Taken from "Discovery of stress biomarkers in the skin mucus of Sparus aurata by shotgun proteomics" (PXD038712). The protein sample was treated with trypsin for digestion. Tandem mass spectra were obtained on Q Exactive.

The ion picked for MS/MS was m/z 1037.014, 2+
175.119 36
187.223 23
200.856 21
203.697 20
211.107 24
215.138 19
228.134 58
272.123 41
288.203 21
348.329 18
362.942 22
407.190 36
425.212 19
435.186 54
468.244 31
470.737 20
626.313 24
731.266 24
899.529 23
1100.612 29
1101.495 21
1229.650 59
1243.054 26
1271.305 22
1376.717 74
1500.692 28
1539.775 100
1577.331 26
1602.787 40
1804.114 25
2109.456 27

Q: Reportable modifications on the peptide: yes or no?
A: No modification to report.

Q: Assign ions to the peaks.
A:
175.119 y1
272.123 b3
288.203 y2
407.190 a4
435.186 b4
899.529 y8
1100.612 y10
1229.650 y11
1376.717 y12
1539.775 y13

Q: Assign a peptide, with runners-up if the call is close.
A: VGDYVYFENSSSNPLLIR
Confidence: 99%
Could also be: none close

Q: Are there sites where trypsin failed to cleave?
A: No, none.

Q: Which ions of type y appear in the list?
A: y1, y2, y8, y10, y11, y12 and y13.

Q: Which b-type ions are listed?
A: b3 and b4.